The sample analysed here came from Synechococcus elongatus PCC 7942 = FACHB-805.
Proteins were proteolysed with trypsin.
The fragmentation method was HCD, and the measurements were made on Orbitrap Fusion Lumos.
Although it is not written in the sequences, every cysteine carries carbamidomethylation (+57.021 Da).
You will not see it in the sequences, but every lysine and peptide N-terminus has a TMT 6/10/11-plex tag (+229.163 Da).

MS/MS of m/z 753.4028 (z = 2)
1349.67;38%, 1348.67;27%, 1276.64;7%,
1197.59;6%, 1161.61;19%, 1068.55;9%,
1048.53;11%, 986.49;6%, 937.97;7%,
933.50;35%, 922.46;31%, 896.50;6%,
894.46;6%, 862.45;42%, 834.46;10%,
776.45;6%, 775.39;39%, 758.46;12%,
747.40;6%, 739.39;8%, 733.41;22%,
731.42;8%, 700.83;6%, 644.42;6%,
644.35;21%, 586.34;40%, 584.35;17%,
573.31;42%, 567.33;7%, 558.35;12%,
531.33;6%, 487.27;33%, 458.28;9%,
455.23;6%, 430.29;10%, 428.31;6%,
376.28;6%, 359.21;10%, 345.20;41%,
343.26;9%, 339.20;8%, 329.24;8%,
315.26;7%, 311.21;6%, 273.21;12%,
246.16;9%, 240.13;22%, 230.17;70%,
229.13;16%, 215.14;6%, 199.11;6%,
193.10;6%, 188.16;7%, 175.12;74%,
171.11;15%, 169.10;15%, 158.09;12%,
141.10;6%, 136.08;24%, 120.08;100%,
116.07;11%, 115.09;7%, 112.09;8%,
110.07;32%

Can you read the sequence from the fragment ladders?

A precursor at m/z 753.4028 with charge 2+ means a neutral mass of 1504.791 Da.

With water plus a proton (19.018) as the starting point, the y ladder from the C-terminus reads:
y1 175.12: +156.10 = R
y2 246.16: +71.04 = A
y(n) 584.35: +338.19 = a gap of unknown composition
y(n) 731.42: +147.07 = F
y(n) 862.45: +131.03 = M
y(n) 933.50: +71.05 = A
y(n) 1048.53: +115.03 = D
Beyond the last y ion, up to the whole peptide (MH+): 457.27 = tentatively D + L/I, or E + V, or M + P, or N + N, after taking off the terminal +229.16, order unknown

b ions, from the N-terminus, starting at a proton (1.007):
b1 345.20: +344.19 = D with the terminal +229.16
b2 458.28: +113.08 = L/I
b3 573.31: +115.03 = D
b4 644.35: +71.04 = A
b5 775.39: +131.04 = M
b6 922.46: +147.07 = F

Result: DLDAMF{338.19}AR, incomplete where a mass is shown. Read L as L or I.

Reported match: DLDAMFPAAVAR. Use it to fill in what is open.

338.19 Da is PAAV, whose residues add up to 338.195.
The peptide's calculated mass is 1504.791 Da.

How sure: 99%
Explained peaks:
mz,ion
120.08,immonium F
175.12,y1
230.17,whole tag
573.31,b3
862.45,y8
345.20,b1
775.39,b5
933.50,y9
922.46,b6
240.13,int PAA
644.35,b4
584.35,y6
229.13,y2-NH3
171.11,int AV
169.10,int PA
158.09,y1-NH3
1048.53,y10
430.29,a2
458.28,b2
246.16,y2
731.42,y7
339.20,int PAAV
112.09,immonium R-NH3
567.33,y6-NH3
141.10,int PA-CO
894.46,a6
747.40,a5